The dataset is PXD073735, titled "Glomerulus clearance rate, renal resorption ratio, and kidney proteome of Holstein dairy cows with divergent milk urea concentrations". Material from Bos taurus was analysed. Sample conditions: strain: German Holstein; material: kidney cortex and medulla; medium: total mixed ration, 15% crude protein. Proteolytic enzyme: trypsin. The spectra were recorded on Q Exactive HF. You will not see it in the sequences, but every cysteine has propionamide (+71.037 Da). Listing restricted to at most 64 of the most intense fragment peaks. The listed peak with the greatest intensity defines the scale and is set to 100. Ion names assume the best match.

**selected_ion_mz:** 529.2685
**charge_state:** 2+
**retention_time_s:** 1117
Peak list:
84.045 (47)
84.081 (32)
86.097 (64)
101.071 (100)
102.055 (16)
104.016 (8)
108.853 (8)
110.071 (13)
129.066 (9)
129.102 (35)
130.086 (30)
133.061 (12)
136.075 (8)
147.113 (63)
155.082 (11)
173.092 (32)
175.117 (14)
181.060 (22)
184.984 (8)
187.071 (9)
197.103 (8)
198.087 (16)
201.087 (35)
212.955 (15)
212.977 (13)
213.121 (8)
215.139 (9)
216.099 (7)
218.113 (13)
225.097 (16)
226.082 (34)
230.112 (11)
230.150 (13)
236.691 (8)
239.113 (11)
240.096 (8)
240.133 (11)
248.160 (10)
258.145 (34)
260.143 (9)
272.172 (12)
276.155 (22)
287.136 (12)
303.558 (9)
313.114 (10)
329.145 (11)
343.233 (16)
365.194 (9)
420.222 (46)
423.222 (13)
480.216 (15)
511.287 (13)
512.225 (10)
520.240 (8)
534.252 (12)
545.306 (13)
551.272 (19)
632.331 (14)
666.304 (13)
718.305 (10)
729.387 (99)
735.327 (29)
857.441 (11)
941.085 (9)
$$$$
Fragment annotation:
ion	m/z
y1	175.12
y2	272.17
y5	545.31
y6	632.33
y7	729.39
y7^2	365.19
y8	857.44
b2	201.09
b3	329.15
y8-18^2	420.22
a2	173.09
Imm-E-18	84.05
Imm-Q	101.07
Imm-E	102.06
ID: AEQPSSSVPR - confident, 99%
Modified residues: none
Elemental formula: C43H72N14O17
Mass error: +2.3 ppm
Explained intensity: 36%
Backbone bonds with an ion: 6 of 9
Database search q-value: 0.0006
Source protein: Rab GTPase-binding effector protein 2 (RABEP2, A4FUG8)
Protein's organism: Bos taurus
Residues the ladder does not order: A1-E2, S6-V8